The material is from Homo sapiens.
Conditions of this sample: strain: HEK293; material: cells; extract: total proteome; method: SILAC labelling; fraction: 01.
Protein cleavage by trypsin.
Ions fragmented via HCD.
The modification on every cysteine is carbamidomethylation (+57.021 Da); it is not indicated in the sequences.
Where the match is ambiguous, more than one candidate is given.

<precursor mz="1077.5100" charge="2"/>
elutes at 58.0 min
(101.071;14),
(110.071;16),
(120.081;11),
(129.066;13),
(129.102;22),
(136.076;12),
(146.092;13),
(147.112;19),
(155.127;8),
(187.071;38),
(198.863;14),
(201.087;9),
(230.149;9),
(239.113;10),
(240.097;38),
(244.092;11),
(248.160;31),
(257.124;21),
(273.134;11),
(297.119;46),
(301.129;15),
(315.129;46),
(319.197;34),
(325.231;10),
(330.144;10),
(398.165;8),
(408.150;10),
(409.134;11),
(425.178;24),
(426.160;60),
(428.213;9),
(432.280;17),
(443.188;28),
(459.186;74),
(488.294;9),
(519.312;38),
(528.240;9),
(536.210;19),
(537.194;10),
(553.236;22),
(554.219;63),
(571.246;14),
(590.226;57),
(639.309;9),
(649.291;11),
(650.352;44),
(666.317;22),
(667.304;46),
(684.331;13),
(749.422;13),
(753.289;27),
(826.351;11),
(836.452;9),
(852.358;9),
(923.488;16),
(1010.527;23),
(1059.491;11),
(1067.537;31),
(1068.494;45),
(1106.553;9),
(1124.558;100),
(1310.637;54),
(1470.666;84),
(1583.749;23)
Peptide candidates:
1) QQGEQICWGGSSSVMSLATK: high, 90%
Modified residues: only the fixed ones
Formula: C89H144N26O32S2
Calculated mass: 2152.9881 Da
Error: +8.0 ppm
Matched intensity: 72%
Measured neutral mass: 2153.005 Da
Order not fixed by the main ion series: G3-E4, G10-S11
Annotation: {"1124.558": "y12+", "1470.666": "y14+", "554.219": "b5-NH3+", "426.160": "b4-NH3+", "1310.637": "y13+", "667.304": "b6-NH3+", "315.129": "internal QGE", "297.119": "b3-NH3+", "1068.494": "parent-H2O++", "650.352": "y6+", "519.312": "y5+", "240.097": "b2-NH3+", "187.071": "internal GE", "319.197": "y3+", "1067.537": "y11+", "248.160": "y2+", "443.188": "b4+", "425.178": "b4-H2O+", "1583.749": "y15+", "553.236": "b5-H2O+", "666.317": "b6-H2O+", "129.102": "y1-H2O+", "257.124": "b2+", "147.112": "y1+", "432.280": "y4+", "923.488": "y9+", "301.129": "internal WGG", "101.071": "a1+", "571.246": "b5+", "684.331": "b6+", "749.422": "y7+", "826.351": "b7-H2O+", "239.113": "b2-H2O+", "836.452": "y8+", "230.149": "y2-H2O+", "428.213": "internal GEQI", "1106.553": "y12-H2O+"}